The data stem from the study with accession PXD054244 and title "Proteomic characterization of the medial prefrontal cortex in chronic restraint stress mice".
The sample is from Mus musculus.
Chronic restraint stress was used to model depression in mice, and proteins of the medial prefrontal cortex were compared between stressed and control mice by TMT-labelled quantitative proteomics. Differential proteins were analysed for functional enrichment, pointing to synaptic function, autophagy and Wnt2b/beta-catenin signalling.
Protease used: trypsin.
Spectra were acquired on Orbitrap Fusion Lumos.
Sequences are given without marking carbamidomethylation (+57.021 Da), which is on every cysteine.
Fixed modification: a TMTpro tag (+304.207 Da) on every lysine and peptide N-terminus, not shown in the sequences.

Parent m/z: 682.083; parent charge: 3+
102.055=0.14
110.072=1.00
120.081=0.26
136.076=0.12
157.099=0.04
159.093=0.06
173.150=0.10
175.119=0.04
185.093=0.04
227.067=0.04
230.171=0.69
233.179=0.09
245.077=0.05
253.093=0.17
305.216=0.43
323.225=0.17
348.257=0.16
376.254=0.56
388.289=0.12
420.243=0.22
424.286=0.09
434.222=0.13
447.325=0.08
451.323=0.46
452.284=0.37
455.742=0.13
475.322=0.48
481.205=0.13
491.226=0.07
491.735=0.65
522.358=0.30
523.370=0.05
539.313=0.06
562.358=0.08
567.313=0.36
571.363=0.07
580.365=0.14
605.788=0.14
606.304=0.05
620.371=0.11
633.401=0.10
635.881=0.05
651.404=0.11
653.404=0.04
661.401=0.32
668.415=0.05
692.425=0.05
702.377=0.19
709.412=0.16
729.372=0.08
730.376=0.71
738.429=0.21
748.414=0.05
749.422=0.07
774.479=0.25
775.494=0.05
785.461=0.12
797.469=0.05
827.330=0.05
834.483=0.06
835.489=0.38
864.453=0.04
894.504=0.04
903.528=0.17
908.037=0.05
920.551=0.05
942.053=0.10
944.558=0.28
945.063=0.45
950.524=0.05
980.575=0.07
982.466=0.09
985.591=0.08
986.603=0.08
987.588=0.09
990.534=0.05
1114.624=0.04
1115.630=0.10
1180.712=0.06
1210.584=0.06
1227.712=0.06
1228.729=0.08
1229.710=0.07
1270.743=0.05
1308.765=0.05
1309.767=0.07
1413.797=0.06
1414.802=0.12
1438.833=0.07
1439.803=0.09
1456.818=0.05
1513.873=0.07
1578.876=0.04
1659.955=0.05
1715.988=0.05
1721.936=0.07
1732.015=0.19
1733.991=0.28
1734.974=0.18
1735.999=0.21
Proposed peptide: AVWLEKEEK, confident, 99%
Mods: only the fixed ones | Cleavages seen: 8 of 8 | Protein match: MAP7 domain-containing protein 1 (Map7d1, A2AJI0) | Protein positions: 160-168 | Measured neutral mass: 2043.227 Da | Order not shown by the fragments: none
Peaks accounted for:
102.055: Imm-E
159.093: Imm-W
305.216: intact tag
348.257: a1
376.254: b1
447.325: a2
451.323: y1
475.322: b2
562.358: y2-H2O
571.363: y4^2
580.365: y2
633.401: a3
635.881: y5^2
661.401: b3
668.415: b6^2
692.425: y6^2
709.412: y3
774.479: b4
785.461: y7^2
797.469: b8^2
903.528: b5
1270.743: y5
Apparently also in the isolation window: DFYHDLDPSEAK [z=3] - y2 522.358, b2 567.313, y3 651.404, b3 730.376, y5 835.489, b5 982.466